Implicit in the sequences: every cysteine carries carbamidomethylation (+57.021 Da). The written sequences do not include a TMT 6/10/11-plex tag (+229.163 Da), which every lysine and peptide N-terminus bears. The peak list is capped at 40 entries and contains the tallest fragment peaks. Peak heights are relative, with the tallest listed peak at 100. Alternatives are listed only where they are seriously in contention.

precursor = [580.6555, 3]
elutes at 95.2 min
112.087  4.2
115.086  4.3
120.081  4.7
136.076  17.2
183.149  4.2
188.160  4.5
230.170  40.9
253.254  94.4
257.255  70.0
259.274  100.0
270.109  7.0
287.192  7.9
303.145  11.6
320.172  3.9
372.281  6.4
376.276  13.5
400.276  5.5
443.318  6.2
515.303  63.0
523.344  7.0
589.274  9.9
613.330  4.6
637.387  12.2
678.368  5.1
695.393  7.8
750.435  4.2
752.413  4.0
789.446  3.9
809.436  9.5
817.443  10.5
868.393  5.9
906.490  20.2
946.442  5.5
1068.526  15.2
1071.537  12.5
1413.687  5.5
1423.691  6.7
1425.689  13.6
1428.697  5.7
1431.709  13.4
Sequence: GLDYRPGDNFK
Conf.: secure, 99%
Mods: only the fixed ones | Formula: C73[13C]8H124N18[15N]2O22 | Theoretical neutral mass: 1738.9408 Da | Precursor error: +2.2 ppm | Explained intensity: 37% | Bond coverage: 10 of 10 | Protein: Transglutaminase-like domain-containing protein (MGAL_10B086807, A0A8B6H439) | Location: 140-150 | Taxon: Mytilus galloprovincialis | Measured neutral mass: 1738.945 Da
Explained peaks:
m/z 112.09: R-NH3 immonium
m/z 120.08: F immonium
m/z 136.08: Y immonium
m/z 230.17: whole tag
m/z 270.11: int(PGD)
m/z 287.19: b(1)+
m/z 372.28: a(2)+
m/z 376.28: y(1)+
m/z 400.28: b(2)+
m/z 515.30: b(3)+
m/z 523.34: y(2)+
m/z 613.33: y(8)++
m/z 637.39: y(3)+
m/z 678.37: b(4)+
m/z 752.41: y(4)+
m/z 809.44: y(5)+
m/z 817.44: b(5)-NH3+
m/z 906.49: y(6)+

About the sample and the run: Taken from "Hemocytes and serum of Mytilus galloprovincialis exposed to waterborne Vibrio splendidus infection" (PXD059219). Source organism: Mytilus galloprovincialis. Sample details: run type: fraction series; material: hemocytes; tmt mix: 5 control and 5 Vibrio splendidus infected pools; fraction: high pH fraction 5. The digestion used trypsin. For these measurements the instrument was LTQ Orbitrap Elite.